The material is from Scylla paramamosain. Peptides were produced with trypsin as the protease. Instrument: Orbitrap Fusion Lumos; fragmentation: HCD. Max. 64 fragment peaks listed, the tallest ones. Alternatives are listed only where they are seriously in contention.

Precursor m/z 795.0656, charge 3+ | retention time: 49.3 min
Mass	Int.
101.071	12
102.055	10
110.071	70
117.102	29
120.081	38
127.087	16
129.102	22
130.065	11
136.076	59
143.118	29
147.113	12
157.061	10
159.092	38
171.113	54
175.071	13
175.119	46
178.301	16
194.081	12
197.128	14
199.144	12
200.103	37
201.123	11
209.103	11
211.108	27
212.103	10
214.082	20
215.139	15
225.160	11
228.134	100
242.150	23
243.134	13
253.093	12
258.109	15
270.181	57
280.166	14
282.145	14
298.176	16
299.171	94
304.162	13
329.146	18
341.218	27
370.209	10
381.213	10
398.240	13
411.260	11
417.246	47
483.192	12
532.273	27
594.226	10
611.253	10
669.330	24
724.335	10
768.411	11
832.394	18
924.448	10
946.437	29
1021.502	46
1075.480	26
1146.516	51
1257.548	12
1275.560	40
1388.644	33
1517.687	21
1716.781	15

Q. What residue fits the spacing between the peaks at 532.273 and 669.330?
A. A difference of 137.057 is observed; it matches histidine (H), residue mass 137.059.

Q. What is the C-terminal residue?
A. Arginine, written R.

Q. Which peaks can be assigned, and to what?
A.
| m/z | ion |
|---|---|
| 175.119 | y1+ +R |
| 304.162 | y2+ +E |
| 417.246 | y3+ +I |
| 532.273 | y4+ +D |
| 669.330 | y5+ +H |
| 832.394 | y6+ +Y |
| 946.437 | y7+ +N |
| 1075.480 | y8+ +E |
| 1146.516 | y9+ +A |
| 1275.560 | y10+ +E |
| 1388.644 | y11+ +L |
| 1517.687 | y12+ +E |
| 1716.781 | y14+ +AQ |
| 228.134 | b2+ +VQ |
| 299.171 | b3+ +A |
| 398.240 | b4+ +V |
| 1257.548 | y10-H2O+ |
| 211.108 | b2-NH3+ |
| 282.145 | b3-NH3+ |
| 381.213 | b4-NH3+ |
| 143.118 | internal AV-CO |
| 171.113 | internal AV |
| 199.144 | internal VV |
| 200.103 | internal QA |
| 215.139 | internal EL-CO |
| 242.150 | internal AVA |
| 243.134 | internal EL |
| 253.093 | internal HD |
| 258.109 | internal QE |
| 270.181 | internal AVV |
| 329.146 | internal AQE |
| 341.218 | internal AVVA |
| 370.209 | internal AVAQ |
| 101.071 | Imm-Q |
| 102.055 | Imm-E |
| 110.071 | Imm-H |
| 136.076 | Imm-Y |

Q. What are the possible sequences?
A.
  VQAVVAVAQELEAENYHDIER	99%

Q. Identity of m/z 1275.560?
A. The peak at m/z 1275.560 is the ion y10+, which here means the last 10 residues (EAENYHDIER), charge 1+.

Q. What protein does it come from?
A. Spectrin beta chain (O3P69_005118, A0AAW0UD94), residues 473 to 493.

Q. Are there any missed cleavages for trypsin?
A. It has none.